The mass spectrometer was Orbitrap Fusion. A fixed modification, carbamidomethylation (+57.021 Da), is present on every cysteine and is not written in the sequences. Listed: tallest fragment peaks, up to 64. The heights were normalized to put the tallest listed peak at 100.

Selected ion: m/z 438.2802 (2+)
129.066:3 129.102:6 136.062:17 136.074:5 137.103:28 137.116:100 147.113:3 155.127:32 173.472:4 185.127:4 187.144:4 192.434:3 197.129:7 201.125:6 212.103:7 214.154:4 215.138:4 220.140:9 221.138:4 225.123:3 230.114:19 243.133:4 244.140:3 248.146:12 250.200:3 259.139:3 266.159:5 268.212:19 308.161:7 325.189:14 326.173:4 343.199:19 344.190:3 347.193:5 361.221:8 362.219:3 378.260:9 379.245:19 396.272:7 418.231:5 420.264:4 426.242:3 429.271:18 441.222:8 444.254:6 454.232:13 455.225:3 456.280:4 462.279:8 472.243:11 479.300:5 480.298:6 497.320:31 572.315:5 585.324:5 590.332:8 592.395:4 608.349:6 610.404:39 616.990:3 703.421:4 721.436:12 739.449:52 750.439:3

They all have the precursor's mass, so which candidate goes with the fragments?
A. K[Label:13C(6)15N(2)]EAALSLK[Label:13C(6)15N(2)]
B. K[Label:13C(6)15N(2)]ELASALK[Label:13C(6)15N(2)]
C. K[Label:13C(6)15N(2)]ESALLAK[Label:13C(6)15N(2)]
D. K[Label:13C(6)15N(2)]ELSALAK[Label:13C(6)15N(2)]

Candidate B.

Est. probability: 0.99
Explained peaks:
y1	155.13
y2	268.21
y5	497.32
y6	610.40
y7	739.45
b2	266.16
b3	379.25
b6	608.35
b7	721.44
b7 2+	361.22
y1-H2O	137.12
y2-H2O	250.20
y5-NH3	480.30
y6-H2O	592.40
b2-H2O	248.15
b3-NH3	362.22
b6-H2O	590.33
b7-H2O	703.42
parent-H2O 2+	429.27
internal LA	185.13
internal ASA-H2O	212.10
internal EL-CO	215.14
internal EL-H2O	225.12
internal ASA	230.11
internal EL	243.13
internal LASA	343.20